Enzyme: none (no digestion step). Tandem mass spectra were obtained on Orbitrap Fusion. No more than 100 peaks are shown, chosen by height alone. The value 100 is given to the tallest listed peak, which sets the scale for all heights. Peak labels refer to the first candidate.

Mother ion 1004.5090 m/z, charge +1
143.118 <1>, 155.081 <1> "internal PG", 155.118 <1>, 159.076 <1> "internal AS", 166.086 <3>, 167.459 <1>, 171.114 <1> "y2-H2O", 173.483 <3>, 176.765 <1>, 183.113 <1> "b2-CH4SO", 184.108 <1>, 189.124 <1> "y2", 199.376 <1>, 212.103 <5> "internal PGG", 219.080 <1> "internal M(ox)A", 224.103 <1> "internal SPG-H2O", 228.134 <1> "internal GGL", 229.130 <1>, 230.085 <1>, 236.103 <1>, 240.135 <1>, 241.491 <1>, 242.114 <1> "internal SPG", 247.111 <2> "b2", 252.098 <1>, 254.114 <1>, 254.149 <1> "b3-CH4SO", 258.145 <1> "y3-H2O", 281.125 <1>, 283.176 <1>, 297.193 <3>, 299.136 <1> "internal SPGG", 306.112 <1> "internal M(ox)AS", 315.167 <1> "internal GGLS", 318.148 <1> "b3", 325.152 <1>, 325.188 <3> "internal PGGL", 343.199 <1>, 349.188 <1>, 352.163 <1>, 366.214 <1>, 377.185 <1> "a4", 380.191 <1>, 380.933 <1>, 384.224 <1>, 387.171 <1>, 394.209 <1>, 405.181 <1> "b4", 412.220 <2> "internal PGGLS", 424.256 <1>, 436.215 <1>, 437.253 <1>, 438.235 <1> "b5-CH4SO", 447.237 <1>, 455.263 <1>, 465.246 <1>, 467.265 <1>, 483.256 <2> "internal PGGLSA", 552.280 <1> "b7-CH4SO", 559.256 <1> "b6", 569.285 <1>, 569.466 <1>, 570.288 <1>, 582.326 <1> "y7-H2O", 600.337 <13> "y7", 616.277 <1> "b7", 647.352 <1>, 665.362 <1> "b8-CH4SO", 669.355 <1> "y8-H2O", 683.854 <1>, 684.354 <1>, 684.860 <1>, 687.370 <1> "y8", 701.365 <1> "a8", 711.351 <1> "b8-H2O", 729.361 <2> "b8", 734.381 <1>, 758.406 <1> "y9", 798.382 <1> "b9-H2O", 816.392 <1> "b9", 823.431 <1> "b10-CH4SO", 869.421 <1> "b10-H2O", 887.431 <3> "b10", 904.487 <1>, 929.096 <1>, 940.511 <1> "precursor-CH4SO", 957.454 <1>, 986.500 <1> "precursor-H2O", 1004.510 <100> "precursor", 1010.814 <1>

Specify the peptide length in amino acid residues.
The peptide is 11 residues long.

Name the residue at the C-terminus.
Valine, symbol V.

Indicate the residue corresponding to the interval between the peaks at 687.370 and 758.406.
Gap of 71.036 observed, consistent with residue mass 71.037 for alanine (A).

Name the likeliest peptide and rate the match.
1. VM(ox)ASPGGLSAV: secure

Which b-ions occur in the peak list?
b2, b3, b4, b6, b7, b8, b9 and b10.

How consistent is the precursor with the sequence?
Calculated m/z 1004.5081 implies an error of +0.9 ppm.

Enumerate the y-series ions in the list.
y2, y7, y8 and y9.